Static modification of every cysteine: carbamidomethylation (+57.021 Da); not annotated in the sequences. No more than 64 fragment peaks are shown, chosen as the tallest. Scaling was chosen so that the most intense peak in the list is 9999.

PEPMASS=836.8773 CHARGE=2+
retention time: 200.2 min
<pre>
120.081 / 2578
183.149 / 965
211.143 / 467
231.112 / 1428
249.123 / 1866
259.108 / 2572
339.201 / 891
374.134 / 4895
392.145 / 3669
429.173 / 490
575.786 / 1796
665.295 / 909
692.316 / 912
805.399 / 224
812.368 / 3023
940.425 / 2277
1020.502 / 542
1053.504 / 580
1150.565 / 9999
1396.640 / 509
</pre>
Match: EFDMPLQFNNFRD (50%) / EFDMPIQFNNFRD (50%)
Measured neutral mass: 1671.740 Da
Assigned peaks, taking the likeliest candidate: y5 = 665.295, y6 = 812.368, y7 = 940.425, y8 = 1053.504, y9 = 1150.565, y9^2+ = 575.786, y11 = 1396.640, b3 = 392.145, b2-18 = 259.108, b3-18 = 374.134, a2 = 249.123, internal PL-28 = 183.149, internal PL = 211.143, internal PLQ = 339.201, immonium F = 120.081

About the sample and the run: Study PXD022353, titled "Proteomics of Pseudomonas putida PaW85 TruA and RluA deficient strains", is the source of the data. Source organism: Pseudomonas putida KT2440. Sample details: strain: PaW85 (KT2440 isogenic); material: whole cells; genotype: rluA deletion; medium: M9 glucose + casamino acids; time: mid-log phase. Enzyme used for proteolysis: trypsin. Note that the instrument was LTQ Orbitrap XL.